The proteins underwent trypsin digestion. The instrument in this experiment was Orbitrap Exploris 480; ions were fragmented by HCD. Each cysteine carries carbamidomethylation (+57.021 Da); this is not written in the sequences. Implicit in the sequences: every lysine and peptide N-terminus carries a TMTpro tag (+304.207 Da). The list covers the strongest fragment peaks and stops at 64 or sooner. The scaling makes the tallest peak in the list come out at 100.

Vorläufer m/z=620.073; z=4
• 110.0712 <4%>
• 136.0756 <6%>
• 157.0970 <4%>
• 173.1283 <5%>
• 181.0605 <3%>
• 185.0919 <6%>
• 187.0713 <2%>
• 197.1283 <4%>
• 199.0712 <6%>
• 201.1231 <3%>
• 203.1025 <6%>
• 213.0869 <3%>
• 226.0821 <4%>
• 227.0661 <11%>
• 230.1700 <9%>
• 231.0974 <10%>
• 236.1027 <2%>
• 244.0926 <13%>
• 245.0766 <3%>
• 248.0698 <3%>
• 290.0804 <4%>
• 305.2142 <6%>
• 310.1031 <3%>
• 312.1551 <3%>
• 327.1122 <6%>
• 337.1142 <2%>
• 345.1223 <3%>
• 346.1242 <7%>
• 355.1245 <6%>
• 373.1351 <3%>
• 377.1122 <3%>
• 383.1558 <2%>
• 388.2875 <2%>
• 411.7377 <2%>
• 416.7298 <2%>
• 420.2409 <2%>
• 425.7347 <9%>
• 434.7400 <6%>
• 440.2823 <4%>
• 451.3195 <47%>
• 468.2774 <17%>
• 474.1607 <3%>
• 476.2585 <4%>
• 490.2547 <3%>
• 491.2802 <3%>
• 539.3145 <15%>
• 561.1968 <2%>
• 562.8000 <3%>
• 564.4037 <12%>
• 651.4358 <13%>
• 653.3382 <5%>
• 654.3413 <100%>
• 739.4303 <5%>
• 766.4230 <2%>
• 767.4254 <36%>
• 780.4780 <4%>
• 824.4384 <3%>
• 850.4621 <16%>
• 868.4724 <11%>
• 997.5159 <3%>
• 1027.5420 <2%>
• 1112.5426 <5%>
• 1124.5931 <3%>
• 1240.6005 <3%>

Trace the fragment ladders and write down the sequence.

Precursor m/z 620.073, charge 4+, neutral mass 2476.263 Da.

y ions: C-terminus first, starting mass water plus a proton (19.018):
y1 451.3195: +432.3017 = K(+304.21)
y2 564.4037: +113.0842 = L/I
y3 651.4358: +87.0321 = S
y4 780.4780: +129.0422 = E
y6 1027.5420: +247.0640 = a gap that fits C(+57.02) + S (order open)
y7 1124.5931: +97.0511 = P
Delta (MH+ - last y): 1352.68 = a gap that this step does not resolve

b ladder, starting at 1.007 for a proton, read from the N-terminus:
b1 468.2774: +467.2701 = Y with the terminal +304.21
b2 539.3145: +71.0371 = A
b3 654.3413: +115.0268 = D
b4 767.4254: +113.0841 = L/I
b5 868.4724: +101.0470 = T
b6 997.5159: +129.0435 = E
b7 1112.5426: +115.0267 = D
b8 1240.6005: +128.0579 = Q

The complement of y 1124.5931 lies 113.08 from b 1240.6005: L/I

Putting the steps together: YADLTEDQLP(247.0640 Da)ESLK. This is not a full sequence. I and L are not distinguished.

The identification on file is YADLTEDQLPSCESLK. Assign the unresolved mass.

SC[+57.0215] weighs 247.063, for the gap of 247.0640.
Total: 2476.265 Da calculated, 2476.263 Da from the precursor.

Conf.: secure
Annotated peaks: 136.0756 Y immonium | 157.0970 int PS-CO | 173.1283 int SL-CO | 185.0919 int PS | 187.0713 int AD | 201.1231 int SL | 203.1025 int TE-CO | 213.0869 int TE-H2O | 227.0661 int ED-H2O | 231.0974 int TE | 244.0926 int DQ | 245.0766 int ED | 248.0698 int SC | 290.0804 int CE | 305.2142 whole tag | 327.1122 int PSC-H2O | 345.1223 int PSC | 346.1242 int TED | 355.1245 int EDQ-H2O | 373.1351 int EDQ | 377.1122 int SCE | 440.2823 a1 | 451.3195 y1 | 468.2774 b1 | 539.3145 b2 | 561.1968 int PSCES | 562.8000 y7++ | 564.4037 y2 | 651.4358 y3 | 654.3413 b3 | 739.4303 a4 | 767.4254 b4 | 780.4780 y4 | 850.4621 b5-H2O | 868.4724 b5 | 997.5159 b6 | 1027.5420 y6 | 1112.5426 b7 | 1124.5931 y7 | 1240.6005 b8